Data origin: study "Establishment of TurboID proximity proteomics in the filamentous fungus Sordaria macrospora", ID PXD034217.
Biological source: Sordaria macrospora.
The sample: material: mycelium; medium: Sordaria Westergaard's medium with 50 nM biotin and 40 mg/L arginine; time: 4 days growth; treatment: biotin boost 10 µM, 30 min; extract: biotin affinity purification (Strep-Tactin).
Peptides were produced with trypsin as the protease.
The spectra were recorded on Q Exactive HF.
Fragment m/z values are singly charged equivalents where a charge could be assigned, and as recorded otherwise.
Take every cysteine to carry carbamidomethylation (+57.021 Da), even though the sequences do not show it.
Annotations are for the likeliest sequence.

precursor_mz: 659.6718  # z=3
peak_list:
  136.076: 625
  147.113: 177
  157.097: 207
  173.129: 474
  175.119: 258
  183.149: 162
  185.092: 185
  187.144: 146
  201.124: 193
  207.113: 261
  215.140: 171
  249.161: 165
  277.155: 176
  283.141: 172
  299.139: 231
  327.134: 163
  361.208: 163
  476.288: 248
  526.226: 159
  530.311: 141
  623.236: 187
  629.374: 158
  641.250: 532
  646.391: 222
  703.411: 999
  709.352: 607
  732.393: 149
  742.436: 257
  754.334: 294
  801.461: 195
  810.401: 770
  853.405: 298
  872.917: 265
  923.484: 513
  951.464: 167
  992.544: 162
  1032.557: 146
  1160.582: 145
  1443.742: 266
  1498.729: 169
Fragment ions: 175.119 = y1 +R, 476.288 = y4 +STI, 646.391 = y6 +GI, 703.411 = y7 +G, 185.092 = b2 +SP, 157.097 = a2, 136.076 = immonium Y
What it could be:
1. SPIYAHFQ(+0.98)ESLGGISTIR: 0.60
2. SPIYAHFQESLGGISTIR via the M+1 peak: 0.25
3. none of these: 0.15
Deamidation and a 13C precursor both add about 1 Da.
Species: Sordaria macrospora